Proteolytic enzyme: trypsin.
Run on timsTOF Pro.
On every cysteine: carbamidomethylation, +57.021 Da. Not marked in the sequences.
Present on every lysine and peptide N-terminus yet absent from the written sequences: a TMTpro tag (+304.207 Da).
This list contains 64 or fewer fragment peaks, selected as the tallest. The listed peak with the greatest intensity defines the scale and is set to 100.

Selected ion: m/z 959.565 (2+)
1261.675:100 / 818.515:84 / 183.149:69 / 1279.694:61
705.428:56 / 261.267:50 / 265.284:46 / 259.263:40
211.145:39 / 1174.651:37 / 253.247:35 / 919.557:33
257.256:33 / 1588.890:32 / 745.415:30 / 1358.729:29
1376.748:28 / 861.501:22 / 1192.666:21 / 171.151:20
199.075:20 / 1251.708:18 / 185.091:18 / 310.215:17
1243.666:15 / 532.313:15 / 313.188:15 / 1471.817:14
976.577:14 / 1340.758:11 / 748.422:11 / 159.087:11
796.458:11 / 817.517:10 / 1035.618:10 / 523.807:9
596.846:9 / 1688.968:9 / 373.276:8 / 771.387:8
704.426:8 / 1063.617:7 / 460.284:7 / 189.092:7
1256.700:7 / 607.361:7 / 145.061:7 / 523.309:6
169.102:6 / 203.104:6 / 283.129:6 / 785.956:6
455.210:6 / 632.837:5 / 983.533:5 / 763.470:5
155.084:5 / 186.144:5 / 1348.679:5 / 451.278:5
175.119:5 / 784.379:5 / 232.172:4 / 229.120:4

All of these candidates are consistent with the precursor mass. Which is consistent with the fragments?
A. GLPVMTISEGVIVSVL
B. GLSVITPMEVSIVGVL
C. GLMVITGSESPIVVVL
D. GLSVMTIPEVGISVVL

C; GLMVITGSESPIVVVL.

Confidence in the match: 0.99
Peak annotations: 145.061 = internal GS; 183.149 = internal PI-CO; 185.091 = internal SP; 211.145 = internal PI; 310.215 = internal PIV; 705.428 = b4; 818.515 = b5; 919.557 = b6; 976.577 = b7; 1035.618 = a8; 1063.617 = b8; 1174.651 = b9-H2O; 1192.666 = b9; 1261.675 = b10-H2O; 1279.694 = b10; 1358.729 = b11-H2O; 1376.748 = b11; 1471.817 = b12-H2O; 1588.890 = b13